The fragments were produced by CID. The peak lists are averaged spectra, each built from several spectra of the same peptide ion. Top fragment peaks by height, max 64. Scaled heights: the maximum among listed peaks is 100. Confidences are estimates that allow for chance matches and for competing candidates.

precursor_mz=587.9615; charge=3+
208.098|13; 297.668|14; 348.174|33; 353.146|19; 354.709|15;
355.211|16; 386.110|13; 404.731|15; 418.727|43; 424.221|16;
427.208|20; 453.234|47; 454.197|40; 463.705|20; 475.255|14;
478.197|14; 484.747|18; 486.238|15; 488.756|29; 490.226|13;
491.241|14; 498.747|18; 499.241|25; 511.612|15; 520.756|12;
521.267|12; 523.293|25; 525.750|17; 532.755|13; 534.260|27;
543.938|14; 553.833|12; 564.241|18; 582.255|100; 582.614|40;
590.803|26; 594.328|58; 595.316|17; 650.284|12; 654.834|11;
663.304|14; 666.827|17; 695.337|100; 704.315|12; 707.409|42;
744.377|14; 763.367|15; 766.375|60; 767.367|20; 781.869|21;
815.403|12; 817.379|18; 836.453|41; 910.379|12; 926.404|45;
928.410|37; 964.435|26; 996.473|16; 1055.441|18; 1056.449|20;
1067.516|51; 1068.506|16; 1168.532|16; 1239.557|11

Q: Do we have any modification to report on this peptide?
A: Yes, list carbamidomethylation on C9.

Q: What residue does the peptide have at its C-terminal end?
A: N, that is, asparagine.

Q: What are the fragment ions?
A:
m/z 454.197: y4
m/z 582.255: y5
m/z 695.337: y6
m/z 348.174: y6++
m/z 766.375: y7
m/z 926.404: y8
m/z 463.705: y8++
m/z 1055.441: y9
m/z 1168.532: y10
m/z 1239.557: y11
m/z 781.869: y14++
m/z 817.379: y15++
m/z 424.221: b4
m/z 523.293: b5
m/z 594.328: b6
m/z 297.668: b6++
m/z 707.409: b7
m/z 836.453: b8
m/z 418.727: b8++
m/z 996.473: b9
m/z 498.747: b9++
m/z 1067.516: b10
m/z 534.260: b10++
m/z 590.803: b11++
m/z 654.834: b12++
m/z 815.403: b15++
m/z 564.241: y5-H2O
m/z 490.226: b9-NH3++
m/z 525.750: b10-NH3++
m/z 353.146: internal QSH
m/z 767.367: y7 13C
m/z 1056.449: y9 13C
m/z 1068.506: b10 13C

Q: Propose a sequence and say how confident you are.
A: KASHVALEC[Carbamidomethyl]ALQSHPN
Probability correct: 0.99
Also possible: none close

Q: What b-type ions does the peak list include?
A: b4, b5, b6, b7, b8, b9, b10, b11, b12 and b15.